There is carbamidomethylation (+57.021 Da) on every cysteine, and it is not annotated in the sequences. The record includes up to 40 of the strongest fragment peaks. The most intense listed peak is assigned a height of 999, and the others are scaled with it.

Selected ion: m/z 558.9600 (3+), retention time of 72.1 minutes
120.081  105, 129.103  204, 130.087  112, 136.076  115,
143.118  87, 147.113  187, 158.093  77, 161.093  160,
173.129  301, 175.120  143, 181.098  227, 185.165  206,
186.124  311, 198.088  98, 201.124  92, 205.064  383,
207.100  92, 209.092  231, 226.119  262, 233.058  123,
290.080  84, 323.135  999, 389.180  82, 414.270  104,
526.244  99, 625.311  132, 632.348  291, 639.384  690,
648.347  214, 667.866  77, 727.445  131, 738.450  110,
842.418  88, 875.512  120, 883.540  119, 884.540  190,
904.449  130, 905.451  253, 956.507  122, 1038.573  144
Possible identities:
* EPNAPQYHVPQGPIK | 0.99
PTMs: none; Elemental formula: C76H115N21O22; Calculated monoisotopic mass: 1673.8526 Da; Error: +3.3 ppm; Share of listed intensity explained: 51%; Backbone bonds with an ion: 8 of 14; Protein: Putative actin-binding protein UNC-115 (unc-115, O77133); Location: 297-311
Marked peaks:
| m/z | ion |
|---|---|
| 147.113 | y1 +K |
| 414.270 | y4 +GPI |
| 639.384 | y6 +PQ |
| 738.450 | y7 +V |
| 875.512 | y8 +H |
| 1038.573 | y9 +Y |
| 632.348 | y11 2+ +PQ |
| 667.866 | y12 2+ +A |
| 129.103 | y1-H2O |
| 130.087 | y1-NH3 |
| 209.092 | b2-H2O |
| 323.135 | b3-H2O |
| 226.119 | int(PQ) |
| 389.180 | int(PQY) |
| 526.244 | int(PQYH) |
| 625.311 | int(PQYHV) |
| 136.076 | immonium Y |

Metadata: The study covers Caenorhabditis elegans and Homo sapiens. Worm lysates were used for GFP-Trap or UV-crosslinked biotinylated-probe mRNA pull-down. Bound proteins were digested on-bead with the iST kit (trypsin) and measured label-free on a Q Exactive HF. Digestion protease: trypsin. Mass spectrometer Q Exactive HF, fragmentation HCD.